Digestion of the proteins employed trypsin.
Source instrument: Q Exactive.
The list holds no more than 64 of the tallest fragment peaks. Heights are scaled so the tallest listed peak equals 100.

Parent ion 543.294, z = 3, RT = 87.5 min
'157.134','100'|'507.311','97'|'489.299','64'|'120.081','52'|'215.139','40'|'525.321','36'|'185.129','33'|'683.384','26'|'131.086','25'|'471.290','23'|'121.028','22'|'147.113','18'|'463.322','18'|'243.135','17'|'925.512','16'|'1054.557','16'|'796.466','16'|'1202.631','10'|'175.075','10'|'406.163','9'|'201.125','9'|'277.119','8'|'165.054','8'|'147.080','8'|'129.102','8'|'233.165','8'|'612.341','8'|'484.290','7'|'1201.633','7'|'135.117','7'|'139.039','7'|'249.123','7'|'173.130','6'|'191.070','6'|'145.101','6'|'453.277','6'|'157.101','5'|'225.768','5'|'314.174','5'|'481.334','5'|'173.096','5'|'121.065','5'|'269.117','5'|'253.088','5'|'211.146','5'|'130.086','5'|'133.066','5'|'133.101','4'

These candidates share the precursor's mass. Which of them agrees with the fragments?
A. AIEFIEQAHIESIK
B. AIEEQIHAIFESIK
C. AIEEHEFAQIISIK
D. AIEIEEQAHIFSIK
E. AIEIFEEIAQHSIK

E. Matched b and y ions stand at 5 for A, 3 for B, 3 for C, 4 for D and 10 for E.

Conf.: 0.99
Matched peaks:
120.081,Imm-F
129.102,y(1)-H2O
130.086,y(1)-NH3
147.113,y(1)
157.134,a(2)
185.129,b(2)
314.174,b(3)
406.163,internal FEE
484.290,y(4)
612.341,y(5)
683.384,y(6)
796.466,y(7)
925.512,y(8)
1054.557,y(9)
1201.633,y(10)
1202.631,y(10) iso1